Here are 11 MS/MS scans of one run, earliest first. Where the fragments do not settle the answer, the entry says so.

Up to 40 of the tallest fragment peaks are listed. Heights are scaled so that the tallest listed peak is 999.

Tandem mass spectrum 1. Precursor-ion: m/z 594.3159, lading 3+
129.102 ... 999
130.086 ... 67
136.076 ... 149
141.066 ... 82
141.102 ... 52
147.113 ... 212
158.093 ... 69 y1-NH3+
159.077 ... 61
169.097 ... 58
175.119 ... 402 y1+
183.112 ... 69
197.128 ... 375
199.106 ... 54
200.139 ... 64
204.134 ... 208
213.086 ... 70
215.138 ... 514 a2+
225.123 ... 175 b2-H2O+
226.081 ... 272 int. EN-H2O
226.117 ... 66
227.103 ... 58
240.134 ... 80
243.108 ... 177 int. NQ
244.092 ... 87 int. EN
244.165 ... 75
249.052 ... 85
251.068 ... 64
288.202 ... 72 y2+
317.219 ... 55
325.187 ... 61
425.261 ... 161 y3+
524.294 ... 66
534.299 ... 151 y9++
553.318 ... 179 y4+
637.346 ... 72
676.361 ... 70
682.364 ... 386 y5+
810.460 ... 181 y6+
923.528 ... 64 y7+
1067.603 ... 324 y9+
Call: ELENQVGSLKEQHLR picked at isotope +1, 0.85
Mods: none; Monoisotopic mass: 1778.9275 Da; Explained intensity: 50%; Backbone bonds with an ion: 8 of 14; Species: Homo sapiens; Precursor neutral mass: 1779.926 Da (M+1 peak)

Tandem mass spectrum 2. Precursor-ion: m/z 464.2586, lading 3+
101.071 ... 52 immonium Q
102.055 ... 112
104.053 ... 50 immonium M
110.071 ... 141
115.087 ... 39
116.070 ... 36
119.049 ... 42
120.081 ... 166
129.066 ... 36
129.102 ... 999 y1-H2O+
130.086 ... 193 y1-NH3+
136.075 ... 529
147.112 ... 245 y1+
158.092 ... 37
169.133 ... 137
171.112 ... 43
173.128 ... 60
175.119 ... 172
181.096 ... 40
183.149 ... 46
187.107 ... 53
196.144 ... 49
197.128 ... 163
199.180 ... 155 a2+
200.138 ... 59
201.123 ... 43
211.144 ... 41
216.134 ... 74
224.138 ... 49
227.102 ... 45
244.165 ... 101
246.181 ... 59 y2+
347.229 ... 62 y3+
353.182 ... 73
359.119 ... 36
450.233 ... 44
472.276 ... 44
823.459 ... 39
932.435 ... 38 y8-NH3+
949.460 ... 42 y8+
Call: IISKQDDLMTVK, 0.85
Mods: none; Monoisotopic mass: 1389.7538 Da; Explained intensity: 43%; Backbone bonds with an ion: 4 of 11; Precursor neutral mass: 1389.754 Da

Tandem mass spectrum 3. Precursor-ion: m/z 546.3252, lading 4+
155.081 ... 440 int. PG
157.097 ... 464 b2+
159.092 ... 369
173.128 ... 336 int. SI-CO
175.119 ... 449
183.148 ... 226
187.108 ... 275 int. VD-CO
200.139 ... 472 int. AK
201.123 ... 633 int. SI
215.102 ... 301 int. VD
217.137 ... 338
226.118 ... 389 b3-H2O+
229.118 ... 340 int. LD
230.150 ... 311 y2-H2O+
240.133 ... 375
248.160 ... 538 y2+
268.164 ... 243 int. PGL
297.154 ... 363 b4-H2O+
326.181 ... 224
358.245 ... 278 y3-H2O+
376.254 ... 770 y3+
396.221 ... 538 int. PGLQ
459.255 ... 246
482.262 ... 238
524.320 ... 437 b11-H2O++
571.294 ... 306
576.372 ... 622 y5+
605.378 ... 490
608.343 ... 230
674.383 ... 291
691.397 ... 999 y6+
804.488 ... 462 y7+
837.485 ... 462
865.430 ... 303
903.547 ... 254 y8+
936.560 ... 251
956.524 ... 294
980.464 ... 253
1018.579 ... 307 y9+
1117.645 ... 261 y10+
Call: VGSAKPGLQKVVDVLDSIKTK, 0.90
Mods: none; Monoisotopic mass: 2181.2733 Da; Explained intensity: 65%; Backbone bonds with an ion: 9 of 20; Species: Homo sapiens; Precursor neutral mass: 2181.272 Da

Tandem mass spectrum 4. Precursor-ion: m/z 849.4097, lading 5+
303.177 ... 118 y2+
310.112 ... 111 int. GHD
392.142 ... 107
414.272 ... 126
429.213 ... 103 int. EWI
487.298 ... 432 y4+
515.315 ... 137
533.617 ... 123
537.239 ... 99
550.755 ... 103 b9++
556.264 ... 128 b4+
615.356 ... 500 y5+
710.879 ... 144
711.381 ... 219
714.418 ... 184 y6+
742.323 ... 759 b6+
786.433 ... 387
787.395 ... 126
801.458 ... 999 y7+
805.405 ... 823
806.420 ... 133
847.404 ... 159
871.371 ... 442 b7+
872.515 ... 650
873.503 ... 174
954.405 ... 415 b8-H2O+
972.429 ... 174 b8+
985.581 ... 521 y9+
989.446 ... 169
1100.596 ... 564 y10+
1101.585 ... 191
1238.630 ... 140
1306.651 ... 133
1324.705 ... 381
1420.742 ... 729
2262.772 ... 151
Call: FHRDADETKEWIEEKNQALNTDNYGHDLASVQALQR picked at isotope +1, 0.75
Precursor neutral mass: 4242.012 Da (M+1 peak)

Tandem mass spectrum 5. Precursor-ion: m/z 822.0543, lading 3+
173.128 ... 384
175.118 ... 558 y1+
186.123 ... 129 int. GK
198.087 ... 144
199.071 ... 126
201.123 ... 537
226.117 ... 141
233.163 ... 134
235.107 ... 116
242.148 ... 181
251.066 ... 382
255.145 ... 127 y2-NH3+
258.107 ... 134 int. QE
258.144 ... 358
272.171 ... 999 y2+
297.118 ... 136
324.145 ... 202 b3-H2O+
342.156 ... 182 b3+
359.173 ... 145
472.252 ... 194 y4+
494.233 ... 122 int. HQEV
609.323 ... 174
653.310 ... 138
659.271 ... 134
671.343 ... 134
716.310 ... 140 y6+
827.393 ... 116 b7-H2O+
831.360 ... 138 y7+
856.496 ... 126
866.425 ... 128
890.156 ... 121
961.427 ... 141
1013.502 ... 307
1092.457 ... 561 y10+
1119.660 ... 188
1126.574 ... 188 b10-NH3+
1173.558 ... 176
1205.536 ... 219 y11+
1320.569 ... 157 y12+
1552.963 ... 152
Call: GFHQEVFLGKDLGGFDEDAEPR picked at isotope +1, 0.85 / GFHQ(deam)EVFLGKDLGGFDEDAEPR, 0.05
Either deamidation, or the instrument picked a heavier isotope.
Mods: none; Monoisotopic mass: 2462.1503 Da; Explained intensity: 47%; Backbone bonds with an ion: 9 of 21; Species: Homo sapiens; Precursor neutral mass: 2463.141 Da (M+1 peak)

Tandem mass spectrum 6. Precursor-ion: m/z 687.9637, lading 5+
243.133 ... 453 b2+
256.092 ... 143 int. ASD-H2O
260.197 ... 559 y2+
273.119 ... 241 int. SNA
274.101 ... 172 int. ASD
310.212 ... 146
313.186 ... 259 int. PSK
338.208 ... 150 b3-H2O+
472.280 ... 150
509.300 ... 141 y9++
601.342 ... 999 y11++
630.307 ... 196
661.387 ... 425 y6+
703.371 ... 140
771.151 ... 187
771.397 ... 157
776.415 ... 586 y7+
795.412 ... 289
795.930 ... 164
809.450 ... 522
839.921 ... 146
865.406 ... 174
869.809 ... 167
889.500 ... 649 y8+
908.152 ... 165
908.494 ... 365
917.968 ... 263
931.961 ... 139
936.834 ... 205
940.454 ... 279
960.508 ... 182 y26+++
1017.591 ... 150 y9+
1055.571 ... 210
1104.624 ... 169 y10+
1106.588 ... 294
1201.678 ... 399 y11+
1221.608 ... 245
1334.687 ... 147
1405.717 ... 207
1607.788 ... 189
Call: ELISNASDALDKIRYESLTDPSKLDSGKELK, 0.90
Mods: none; Monoisotopic mass: 3434.7781 Da; Explained intensity: 52%; Backbone bonds with an ion: 9 of 30; Precursor neutral mass: 3434.782 Da

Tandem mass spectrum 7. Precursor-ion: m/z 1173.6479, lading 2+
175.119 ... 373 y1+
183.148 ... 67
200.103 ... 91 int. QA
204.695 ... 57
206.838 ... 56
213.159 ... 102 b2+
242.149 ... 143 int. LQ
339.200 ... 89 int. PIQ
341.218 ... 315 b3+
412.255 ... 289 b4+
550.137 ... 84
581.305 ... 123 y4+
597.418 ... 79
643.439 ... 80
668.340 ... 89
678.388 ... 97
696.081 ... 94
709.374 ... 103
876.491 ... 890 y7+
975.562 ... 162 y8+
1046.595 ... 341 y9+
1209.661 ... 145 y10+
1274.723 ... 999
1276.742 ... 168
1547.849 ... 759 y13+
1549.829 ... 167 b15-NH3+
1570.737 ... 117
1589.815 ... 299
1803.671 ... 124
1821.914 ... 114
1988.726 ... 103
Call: VLQALGSEPIQYAVPVVKYDR picked at isotope +1, 0.90
Mods: none; Monoisotopic mass: 2344.2791 Da; Explained intensity: 59%; Backbone bonds with an ion: 10 of 20; Species: Homo sapiens; Precursor neutral mass: 2345.281 Da (M+1 peak)

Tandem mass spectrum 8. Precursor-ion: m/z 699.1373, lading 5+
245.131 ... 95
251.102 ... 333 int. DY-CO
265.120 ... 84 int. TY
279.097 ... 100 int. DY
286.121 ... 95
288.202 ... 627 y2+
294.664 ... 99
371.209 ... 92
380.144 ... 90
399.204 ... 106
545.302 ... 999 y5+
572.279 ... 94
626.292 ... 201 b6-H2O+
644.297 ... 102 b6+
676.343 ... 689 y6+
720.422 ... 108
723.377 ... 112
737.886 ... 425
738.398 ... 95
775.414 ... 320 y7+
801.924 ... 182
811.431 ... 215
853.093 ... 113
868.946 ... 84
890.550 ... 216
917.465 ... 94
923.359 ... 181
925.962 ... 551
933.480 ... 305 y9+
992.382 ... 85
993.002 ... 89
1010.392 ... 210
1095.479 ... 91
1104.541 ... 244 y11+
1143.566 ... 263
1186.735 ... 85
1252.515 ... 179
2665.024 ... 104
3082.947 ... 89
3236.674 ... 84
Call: NKDQGTYEDYVEGLRVFDKEGNGTVMGAEIR picked at isotope +1, 0.60
Precursor neutral mass: 3490.650 Da (M+1 peak)

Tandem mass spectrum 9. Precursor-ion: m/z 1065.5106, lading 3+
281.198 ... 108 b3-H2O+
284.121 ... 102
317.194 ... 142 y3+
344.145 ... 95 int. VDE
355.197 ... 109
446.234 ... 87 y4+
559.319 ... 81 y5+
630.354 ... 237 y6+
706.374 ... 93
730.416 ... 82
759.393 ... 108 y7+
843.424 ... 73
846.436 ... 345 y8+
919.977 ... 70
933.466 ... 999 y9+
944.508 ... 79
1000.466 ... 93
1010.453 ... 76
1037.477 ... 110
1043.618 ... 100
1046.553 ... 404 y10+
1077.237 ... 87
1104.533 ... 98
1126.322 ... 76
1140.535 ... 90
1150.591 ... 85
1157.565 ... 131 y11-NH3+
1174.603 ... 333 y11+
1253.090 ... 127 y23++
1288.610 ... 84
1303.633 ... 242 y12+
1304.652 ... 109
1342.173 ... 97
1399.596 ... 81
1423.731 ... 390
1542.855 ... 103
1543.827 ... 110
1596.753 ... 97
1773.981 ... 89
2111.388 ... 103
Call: AKVDEFPLGGHM(ox)VSDEYEQLSSEALEAAR, 0.90
Mods: oxidation on M12; Monoisotopic mass: 3193.4874 Da; Explained intensity: 56%; Backbone bonds with an ion: 11 of 28; Species: Homo sapiens; Precursor neutral mass: 3193.510 Da

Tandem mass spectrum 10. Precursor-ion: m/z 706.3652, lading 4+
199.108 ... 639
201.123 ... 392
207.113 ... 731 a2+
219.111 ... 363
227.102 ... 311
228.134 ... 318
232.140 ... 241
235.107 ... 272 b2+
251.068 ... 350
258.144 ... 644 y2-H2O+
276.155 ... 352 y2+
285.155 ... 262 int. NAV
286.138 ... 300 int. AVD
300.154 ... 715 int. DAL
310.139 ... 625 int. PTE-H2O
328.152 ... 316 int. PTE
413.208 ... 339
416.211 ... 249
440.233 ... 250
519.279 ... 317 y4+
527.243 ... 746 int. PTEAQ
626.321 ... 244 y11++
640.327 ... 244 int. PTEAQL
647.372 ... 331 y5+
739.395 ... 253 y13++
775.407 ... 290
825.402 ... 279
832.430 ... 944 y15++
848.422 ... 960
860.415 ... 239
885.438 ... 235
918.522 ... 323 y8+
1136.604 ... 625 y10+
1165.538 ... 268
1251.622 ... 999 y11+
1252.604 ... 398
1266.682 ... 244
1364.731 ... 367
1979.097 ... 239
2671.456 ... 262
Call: YAPTEAQLNAVDALIDSMSLAKKDEK picked at isotope +1, 0.90
Mods: none; Monoisotopic mass: 2820.4215 Da; Explained intensity: 56%; Backbone bonds with an ion: 9 of 25; Species: Homo sapiens; Precursor neutral mass: 2821.432 Da (M+1 peak)

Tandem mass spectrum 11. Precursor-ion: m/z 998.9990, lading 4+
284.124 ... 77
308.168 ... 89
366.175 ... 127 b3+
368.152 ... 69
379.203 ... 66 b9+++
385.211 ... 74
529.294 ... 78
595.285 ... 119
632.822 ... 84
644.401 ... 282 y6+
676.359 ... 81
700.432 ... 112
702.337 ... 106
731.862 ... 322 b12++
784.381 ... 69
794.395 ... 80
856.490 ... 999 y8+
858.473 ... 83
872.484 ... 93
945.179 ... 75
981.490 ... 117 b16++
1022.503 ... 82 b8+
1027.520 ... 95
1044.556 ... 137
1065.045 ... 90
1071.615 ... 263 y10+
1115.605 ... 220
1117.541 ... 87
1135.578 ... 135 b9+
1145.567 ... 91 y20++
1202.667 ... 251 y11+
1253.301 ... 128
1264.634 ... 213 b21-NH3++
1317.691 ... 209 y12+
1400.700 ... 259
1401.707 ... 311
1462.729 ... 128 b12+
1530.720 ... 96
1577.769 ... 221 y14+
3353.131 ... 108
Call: VHEEEIRELQAQLQEQ(deam)QVQVEMDMSKPDLTAALR, 0.65 / VHEEEIRELQAQLQ(deam)EQQVQVEMDMSKPDLTAALR, 0.05 / VHEEEIRELQ(deam)AQLQEQQVQVEMDMSKPDLTAALR, 0.05 / VHEEEIRELQAQLQEQQ(deam)VQVEMDMSKPDLTAALR, 0.05
Same sequence; the site is what is uncertain.
Species: Homo sapiens; Precursor neutral mass: 3991.967 Da

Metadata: Taxonomy: Homo sapiens. The sample: material: colon mucosa biopsy; clinical group: rheumatoid arthritis, gastrointestinal healthy; method: label-free LC-MS/MS, Q Exactive Plus, positive DDA. Proteolysis: trypsin. Precursors were fragmented using HCD.